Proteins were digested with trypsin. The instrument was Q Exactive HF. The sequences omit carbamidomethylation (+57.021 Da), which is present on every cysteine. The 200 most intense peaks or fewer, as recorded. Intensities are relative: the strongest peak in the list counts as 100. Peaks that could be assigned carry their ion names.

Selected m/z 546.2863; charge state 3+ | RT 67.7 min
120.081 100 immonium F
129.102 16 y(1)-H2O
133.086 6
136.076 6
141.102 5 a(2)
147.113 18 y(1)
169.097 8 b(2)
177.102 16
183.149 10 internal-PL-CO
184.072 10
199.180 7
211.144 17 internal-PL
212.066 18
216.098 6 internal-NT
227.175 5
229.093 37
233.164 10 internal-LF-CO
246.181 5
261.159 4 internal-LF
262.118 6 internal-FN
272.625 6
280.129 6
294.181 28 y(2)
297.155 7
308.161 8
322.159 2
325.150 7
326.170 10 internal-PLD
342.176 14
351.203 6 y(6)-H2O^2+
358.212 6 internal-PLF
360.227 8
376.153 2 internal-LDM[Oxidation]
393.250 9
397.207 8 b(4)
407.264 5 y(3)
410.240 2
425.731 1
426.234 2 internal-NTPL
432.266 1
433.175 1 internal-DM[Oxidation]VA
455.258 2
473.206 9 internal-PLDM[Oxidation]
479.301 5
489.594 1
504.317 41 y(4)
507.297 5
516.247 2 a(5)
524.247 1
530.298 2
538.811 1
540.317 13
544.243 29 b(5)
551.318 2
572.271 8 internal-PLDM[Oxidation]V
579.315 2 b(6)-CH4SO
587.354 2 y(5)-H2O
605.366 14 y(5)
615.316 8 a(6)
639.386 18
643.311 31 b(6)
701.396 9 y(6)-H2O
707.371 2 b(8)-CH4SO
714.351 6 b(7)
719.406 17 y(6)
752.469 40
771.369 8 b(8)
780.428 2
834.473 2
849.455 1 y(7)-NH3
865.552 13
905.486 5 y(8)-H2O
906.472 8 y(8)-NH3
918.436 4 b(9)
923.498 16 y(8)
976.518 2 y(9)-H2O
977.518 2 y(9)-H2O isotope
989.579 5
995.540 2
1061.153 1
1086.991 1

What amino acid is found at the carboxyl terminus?
Lysine (K).

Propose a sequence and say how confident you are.
- APLDM[Oxidation]VAGFNTPLFK	99%

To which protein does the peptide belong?
Lipid-binding serum glycoprotein N-terminal domain-containing protein (A0A8C2P1R0), residues 110 to 124; number of other genes with the same peptide: 2.

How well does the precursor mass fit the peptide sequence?
We calculate m/z 546.2850, so the error is +2.4 ppm.

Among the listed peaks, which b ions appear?
b2, b4, b5, b6, b7, b8 and b9.